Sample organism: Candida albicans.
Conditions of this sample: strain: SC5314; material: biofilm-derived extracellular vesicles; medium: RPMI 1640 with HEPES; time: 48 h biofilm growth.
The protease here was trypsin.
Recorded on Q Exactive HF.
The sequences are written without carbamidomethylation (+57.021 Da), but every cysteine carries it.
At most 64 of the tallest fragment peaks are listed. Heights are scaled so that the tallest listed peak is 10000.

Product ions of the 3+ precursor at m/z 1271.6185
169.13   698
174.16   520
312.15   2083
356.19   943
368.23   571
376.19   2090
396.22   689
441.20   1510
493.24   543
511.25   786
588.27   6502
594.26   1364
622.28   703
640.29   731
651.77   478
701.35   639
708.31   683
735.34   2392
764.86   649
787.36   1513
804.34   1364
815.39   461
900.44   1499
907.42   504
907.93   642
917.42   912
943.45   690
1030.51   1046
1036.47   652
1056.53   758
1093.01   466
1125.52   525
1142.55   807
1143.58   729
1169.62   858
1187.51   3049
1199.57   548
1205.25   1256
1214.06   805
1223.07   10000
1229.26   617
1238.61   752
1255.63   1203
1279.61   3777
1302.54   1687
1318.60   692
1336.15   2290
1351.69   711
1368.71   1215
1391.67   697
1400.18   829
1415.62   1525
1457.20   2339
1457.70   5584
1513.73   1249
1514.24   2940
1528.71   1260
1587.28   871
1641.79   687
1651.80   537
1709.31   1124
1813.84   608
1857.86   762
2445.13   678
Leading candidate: AGAPVDEFINQLLPYLEEGDIIIDGGNSHFPDSNR
Certainty: 99%
Modifications: none | Chemical formula: C169H254N44O57 | Theoretical neutral mass: 3811.8329 Da | Observed mass: 3811.834 Da
Fragment assignments: 1223.07 [y22^2], 588.27 [y5], 1457.70 [y26^2 isotope], 1279.61 [y23^2], 1187.51 [y11], 1514.24 [y27^2 isotope], 735.34 [y6], 1457.20 [y26^2], 1336.15 [y24^2], 376.19 [y3], 312.15 [int(PVD)], 1302.54 [y12], 1415.62 [y13], 787.36 [b8], 441.20 [int(PVDE)], 900.44 [b9], 594.26 [y11^2], 1528.71 [y14], 1205.25 [y32^3], 1513.73 [y27^2], 1368.71 [b13], 1255.63 [b12], 1709.31 [y30^2], 356.19 [int(INQ)], 1587.28 [y28^2], 1400.18 [y25^2], 1142.55 [b11], 1214.06 [y22-18^2], 511.25 [b6], 1238.61 [b12-17], 640.29 [b7], 1351.69 [b13-17], 622.28 [b7-18], 1391.67 [y25-17^2], 396.22 [b5], 1641.79 [y15], 708.31 [y13^2], 2445.13 [y22], 1036.47 [y19^2], 764.86 [y14^2], 907.93 [y17^2 isotope], 701.35 [int(PVDEFI)], 1813.84 [y17], 368.23 [a5], 493.24 [b6-18], 1651.80 [y29^2], 1125.52 [b11-17], 907.42 [y17^2], 651.77 [y12^2], 1093.01 [y20^2]